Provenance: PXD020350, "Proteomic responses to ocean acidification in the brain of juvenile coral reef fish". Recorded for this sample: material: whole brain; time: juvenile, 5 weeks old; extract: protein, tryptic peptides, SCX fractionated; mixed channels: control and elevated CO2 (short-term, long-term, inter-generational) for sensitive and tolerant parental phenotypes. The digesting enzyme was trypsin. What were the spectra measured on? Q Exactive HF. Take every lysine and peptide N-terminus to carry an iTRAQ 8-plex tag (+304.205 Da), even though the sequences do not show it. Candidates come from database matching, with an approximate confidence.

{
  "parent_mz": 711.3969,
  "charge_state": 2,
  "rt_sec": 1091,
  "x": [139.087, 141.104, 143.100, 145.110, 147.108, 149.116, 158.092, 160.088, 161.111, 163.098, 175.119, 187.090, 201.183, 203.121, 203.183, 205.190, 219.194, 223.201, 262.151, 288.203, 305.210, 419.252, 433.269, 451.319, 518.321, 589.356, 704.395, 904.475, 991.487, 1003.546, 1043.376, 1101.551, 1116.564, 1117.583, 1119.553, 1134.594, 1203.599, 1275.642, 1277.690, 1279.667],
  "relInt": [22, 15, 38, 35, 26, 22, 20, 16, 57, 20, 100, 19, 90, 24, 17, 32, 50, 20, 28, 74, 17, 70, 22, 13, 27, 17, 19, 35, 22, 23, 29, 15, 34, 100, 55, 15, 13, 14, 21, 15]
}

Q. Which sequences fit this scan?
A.
* NVAETSVELR [confident, 99%]

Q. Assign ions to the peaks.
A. b8-NH3 1117.58 | y1 175.12 | y2 288.20 | b1 419.25 | y8 904.48 | b2 518.32 | y9 1003.55 | y1-NH3 158.09 | y6 704.40 | whole tag 305.21 | b3 589.36 | b8 1134.59

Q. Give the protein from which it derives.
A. Contactin 2 (A0A3Q1F0D3), residues 448 to 457.